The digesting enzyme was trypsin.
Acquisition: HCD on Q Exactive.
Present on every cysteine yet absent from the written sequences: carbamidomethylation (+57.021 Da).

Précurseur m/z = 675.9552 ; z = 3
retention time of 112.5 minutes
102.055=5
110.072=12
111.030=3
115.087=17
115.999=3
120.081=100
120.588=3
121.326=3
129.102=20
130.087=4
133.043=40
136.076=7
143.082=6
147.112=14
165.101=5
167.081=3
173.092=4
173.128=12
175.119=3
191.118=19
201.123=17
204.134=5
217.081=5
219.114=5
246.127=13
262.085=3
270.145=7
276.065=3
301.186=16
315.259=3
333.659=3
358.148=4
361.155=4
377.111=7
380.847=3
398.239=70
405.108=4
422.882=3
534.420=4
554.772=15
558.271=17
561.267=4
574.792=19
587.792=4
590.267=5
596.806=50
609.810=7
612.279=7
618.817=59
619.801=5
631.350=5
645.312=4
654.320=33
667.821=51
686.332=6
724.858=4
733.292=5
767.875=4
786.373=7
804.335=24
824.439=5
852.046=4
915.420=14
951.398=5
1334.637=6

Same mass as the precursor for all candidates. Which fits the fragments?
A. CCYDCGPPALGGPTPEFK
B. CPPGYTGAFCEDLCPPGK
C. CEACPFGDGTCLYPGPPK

B

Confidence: secure
Matched peaks:
147.112: y1
204.134: y2
301.186: y3
398.239: y4
558.271: y5
786.373: y7
915.420: y8
733.292: b7
804.335: b8
951.398: b9
129.102: y1-H2O
130.087: y1-NH3
654.320: y6-NH3
133.043: a1
191.118: int(AF-CO)
219.114: int(AF)
405.108: int(CED)
102.055: imm. E
120.081: imm. F
136.076: imm. Y